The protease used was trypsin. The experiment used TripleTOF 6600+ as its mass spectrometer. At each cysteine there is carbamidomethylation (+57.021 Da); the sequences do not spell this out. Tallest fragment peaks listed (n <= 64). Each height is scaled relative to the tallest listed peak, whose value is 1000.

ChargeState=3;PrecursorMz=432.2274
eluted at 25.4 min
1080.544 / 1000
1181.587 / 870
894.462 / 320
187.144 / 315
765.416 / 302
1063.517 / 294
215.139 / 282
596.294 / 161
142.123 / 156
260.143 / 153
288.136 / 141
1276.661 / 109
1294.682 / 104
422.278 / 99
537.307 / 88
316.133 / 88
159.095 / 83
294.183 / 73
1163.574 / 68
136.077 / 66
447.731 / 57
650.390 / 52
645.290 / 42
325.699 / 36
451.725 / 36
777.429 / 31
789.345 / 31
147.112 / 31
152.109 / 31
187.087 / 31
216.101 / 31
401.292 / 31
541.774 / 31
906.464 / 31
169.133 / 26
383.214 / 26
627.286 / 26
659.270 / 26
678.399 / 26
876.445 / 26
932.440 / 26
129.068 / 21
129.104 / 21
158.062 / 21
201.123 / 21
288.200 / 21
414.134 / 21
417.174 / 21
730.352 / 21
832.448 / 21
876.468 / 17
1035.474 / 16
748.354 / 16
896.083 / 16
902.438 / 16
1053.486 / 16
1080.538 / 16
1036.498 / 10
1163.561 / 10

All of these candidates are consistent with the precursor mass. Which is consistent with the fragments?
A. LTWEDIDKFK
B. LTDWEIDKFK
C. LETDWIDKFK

Result: A, LTWEDIDKFK. Matches among the b and y ions: 14 for A, 10 for B and 8 for C.

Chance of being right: 99%
Peak annotations:
y1 147.11
y2 294.18
y3 422.28
y4 537.31
y5 650.39
y5++ 325.70
y6 765.42
y6++ 383.21
y7 894.46
y7++ 447.73
y8 1080.54
y9 1181.59
b2 215.14
b5 645.29
y1-H2O 129.10
y7-H2O 876.45
y8-NH3 1063.52
y9-H2O 1163.57
b5-H2O 627.29
a2 187.14
internal-TW-CO 260.14
internal-TW 288.14
internal-WE 316.13
imm(W) 159.10